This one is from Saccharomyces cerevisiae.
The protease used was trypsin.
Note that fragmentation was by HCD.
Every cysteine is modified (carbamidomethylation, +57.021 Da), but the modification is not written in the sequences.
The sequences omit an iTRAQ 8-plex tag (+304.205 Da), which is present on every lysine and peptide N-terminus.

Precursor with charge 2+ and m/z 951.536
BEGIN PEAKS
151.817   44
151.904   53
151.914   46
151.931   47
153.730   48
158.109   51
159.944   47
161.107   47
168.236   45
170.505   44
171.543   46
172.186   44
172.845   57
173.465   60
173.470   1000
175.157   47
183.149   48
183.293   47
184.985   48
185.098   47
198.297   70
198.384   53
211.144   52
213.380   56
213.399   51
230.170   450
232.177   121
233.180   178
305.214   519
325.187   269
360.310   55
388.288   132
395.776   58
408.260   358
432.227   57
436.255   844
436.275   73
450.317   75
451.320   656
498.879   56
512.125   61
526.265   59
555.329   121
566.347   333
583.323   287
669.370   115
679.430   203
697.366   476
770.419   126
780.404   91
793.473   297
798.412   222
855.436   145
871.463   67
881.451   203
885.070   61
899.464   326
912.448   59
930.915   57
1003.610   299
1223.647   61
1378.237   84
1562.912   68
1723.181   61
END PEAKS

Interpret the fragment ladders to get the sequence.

Taking the precursor at m/z 951.536 with its charge of 2+, we get a neutral mass of 1901.057 Da.

Beginning at water plus a proton (19.018), read the y ions from the C-terminus:
y1 451.320: +432.302 = K(+304.21)
y2 566.347: +115.027 = D
y3 679.430: +113.083 = L/I
y4 793.473: +114.043 = N
y6 1003.610: +210.137 = a gap that fits L/I + P (order open)
MH+ exceeds the last y ion by 898.45, corresponding to a stretch of undetermined residues

From the N-terminus, the b series, with one proton (1.007) as its origin:
b1 436.255: +435.248 = M with the terminal +304.21
b2 583.323: +147.068 = F
b3 697.366: +114.043 = N
b4 798.412: +101.046 = T
b5 899.464: +101.052 = T
b? 1223.647: +324.183 = a stretch of undetermined residues
What is left from the last b ion to MH+ less water: 660.41 = a stretch of undetermined residues

Together the steps give MFNTT[gap 210.137]NLDK, with each open stretch written as its mass. Mass does not tell L from I, so L stands for either.

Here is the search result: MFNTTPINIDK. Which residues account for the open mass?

PI accounts for the 210.137 gap (calc. 210.137).
Total: 1901.054 Da calculated, 1901.057 Da from the precursor.

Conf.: firm
Ions assigned:
| m/z | ion |
|---|---|
| 436.255 | b(1) |
| 451.320 | y(1) |
| 305.214 | intact tag |
| 697.366 | b(3) |
| 408.260 | a(1) |
| 566.347 | y(2) |
| 899.464 | b(5) |
| 1003.610 | y(6) |
| 793.473 | y(4) |
| 583.323 | b(2) |
| 325.187 | internal PIN |
| 798.412 | b(4) |
| 679.430 | y(3) |
| 881.451 | b(5)-H2O |
| 770.419 | a(4) |
| 555.329 | a(2) |
| 669.370 | a(3) |
| 780.404 | b(4)-H2O |
| 871.463 | a(5) |
| 1223.647 | b(8) |
| 211.144 | internal PI |
| 183.149 | internal PI-CO |